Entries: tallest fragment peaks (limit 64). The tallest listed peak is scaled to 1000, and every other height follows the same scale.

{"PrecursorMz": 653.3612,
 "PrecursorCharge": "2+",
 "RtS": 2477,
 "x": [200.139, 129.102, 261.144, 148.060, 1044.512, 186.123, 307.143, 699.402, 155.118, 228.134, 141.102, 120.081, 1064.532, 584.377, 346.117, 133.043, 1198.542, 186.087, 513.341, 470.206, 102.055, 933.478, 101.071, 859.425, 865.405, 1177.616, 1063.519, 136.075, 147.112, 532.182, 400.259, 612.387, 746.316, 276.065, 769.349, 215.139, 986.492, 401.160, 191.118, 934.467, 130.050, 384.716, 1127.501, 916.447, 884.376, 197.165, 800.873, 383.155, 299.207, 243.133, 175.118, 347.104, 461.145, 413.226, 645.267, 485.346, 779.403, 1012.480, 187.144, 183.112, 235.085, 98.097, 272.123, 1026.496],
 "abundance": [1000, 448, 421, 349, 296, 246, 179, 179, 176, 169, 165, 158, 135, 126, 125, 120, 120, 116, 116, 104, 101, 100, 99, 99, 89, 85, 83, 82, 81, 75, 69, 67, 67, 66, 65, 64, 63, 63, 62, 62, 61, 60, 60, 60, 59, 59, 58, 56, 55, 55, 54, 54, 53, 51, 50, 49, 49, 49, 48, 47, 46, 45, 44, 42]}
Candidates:
- KLADVYQAELR | moderate, 80%
Labelled peaks: 1064.532 is y9, 102.055 is imm(E), 101.071 is imm(Q), 1177.616 is y10, 136.075 is imm(Y), 175.118 is y1, 779.403 is y6

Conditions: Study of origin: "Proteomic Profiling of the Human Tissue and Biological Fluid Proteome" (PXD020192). Source species: Homo sapiens. Recorded for this sample: material: medulla oblongata; clinical group: normal. The proteins were cleaved with trypsin. Precursors were fragmented using HCD; instrument: Q Exactive HF.